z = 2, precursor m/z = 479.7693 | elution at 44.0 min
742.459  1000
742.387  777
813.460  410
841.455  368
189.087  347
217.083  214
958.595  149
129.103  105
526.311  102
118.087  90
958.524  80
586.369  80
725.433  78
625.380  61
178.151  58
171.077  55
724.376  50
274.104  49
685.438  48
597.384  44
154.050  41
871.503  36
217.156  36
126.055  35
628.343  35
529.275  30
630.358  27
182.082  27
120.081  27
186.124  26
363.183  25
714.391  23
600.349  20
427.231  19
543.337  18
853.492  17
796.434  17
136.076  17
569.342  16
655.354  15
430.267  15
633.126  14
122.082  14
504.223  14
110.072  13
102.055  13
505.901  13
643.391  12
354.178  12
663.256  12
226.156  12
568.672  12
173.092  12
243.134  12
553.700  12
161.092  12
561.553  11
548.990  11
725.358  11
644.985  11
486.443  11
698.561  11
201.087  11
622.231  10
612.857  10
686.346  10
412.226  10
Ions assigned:
118.087: y1
217.156: y2
430.267: y4
586.369: y5
685.438: y6
742.459: y7
871.503: y8
217.083: b2
274.104: b3
529.275: b5
628.343: b6
742.387: b7
841.455: b8
569.342: y5-NH3
725.433: y7-NH3
853.492: y8-H2O
724.376: b7-H2O
725.358: b7-NH3
363.183: b7-NH3 2+
412.226: b8-H2O 2+
189.087: a2
600.349: a6
714.391: a7
813.460: a8
102.055: imm(E)
Match: SEGVRVNVV (prob. 99%)
Mods: none | Calculated mass: 957.5243 Da | Mass error: -0.3 ppm | Bonds covered: 8 of 8 | Observed mass: 957.524 Da | Order not shown by the fragments: none

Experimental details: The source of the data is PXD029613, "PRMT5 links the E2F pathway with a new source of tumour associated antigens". Taxon: Homo sapiens. Sample conditions: strain: HCT116; material: colon cancer cells. The peptides went into the measurement without being digested by a protease. Acquisition was done on Orbitrap Fusion Lumos.